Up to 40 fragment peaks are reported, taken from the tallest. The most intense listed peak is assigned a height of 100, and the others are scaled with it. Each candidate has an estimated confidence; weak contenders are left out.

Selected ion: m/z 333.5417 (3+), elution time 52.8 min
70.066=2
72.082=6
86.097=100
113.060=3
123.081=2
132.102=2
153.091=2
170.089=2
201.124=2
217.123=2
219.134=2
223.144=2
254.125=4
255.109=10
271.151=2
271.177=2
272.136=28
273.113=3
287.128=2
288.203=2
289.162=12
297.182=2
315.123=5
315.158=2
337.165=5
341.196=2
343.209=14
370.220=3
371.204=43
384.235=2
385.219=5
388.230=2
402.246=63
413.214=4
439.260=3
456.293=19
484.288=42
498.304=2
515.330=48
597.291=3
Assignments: 132.102 is y1, 288.203 is y2, 402.246 is y3, 515.330 is y4, 272.136 is b2, 371.204 is b3, 484.288 is b4, 271.177 is y2-17, 384.235 is y3-18, 385.219 is y3-17, 498.304 is y4-17, 254.125 is b2-18, 255.109 is b2-17, 343.209 is a3, 456.293 is a4, 271.151 is internal-NR, 72.082 is Imm-V, 86.097 is Imm-L/I
First choice: DRVIINRL [60%] / DRVLINRI [40%]
Measured neutral mass: 997.603 Da

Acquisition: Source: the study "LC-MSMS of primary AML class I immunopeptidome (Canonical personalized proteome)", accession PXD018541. Sample from Homo sapiens. A protease was not used on the sample before the peptides were measured. Run on Q Exactive HF.